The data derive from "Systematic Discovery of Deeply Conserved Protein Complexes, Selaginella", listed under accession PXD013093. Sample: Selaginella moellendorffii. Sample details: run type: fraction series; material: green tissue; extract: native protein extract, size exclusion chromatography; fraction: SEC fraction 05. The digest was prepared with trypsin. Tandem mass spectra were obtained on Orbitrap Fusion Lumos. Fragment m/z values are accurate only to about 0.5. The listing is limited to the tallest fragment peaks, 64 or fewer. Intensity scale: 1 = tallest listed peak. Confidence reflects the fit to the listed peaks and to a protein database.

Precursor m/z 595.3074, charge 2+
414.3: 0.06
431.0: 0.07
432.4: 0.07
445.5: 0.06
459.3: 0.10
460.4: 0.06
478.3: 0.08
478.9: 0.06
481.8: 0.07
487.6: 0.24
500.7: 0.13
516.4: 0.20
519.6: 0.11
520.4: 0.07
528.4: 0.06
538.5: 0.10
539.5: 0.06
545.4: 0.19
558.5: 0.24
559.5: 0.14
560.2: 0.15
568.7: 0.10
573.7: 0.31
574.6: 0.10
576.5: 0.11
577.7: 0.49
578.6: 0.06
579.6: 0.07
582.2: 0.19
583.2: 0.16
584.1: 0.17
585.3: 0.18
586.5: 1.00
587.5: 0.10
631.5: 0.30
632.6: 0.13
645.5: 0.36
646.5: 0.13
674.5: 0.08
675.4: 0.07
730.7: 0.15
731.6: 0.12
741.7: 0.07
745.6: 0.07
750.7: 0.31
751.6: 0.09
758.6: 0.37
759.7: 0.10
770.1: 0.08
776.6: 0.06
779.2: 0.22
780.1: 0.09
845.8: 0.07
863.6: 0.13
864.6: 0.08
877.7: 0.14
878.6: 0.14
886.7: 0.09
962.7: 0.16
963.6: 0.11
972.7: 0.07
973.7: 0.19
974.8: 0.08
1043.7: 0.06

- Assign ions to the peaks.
  b4-H2O = 414.3; b4 = 432.4; y4 = 445.5; y9^2 = 487.6; y5 = 516.4; b5-NH3 = 528.4; b5 = 545.4; parent-H2O^2 = 586.5; y6 = 645.5; y6 13C = 646.5; b6 = 674.5; b7 = 745.6; y7 = 758.6; y7 13C = 759.7; y8 = 886.7; b9 = 972.7; y9 = 973.7; y9 13C = 974.8; b10 = 1043.7

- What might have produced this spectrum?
  1. DTSQLEANLAK | 0.99

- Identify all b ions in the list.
  b4, b5, b6, b7, b9 and b10.

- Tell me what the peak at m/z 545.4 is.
  m/z 545.4 represents b5, namely the first 5 residues (DTSQL), charge 1+.

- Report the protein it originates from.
  MSP domain-containing protein (SELMODRAFT_437832, D8QRA1), residues 161 to 171; it is shared, with other genes numbering 1.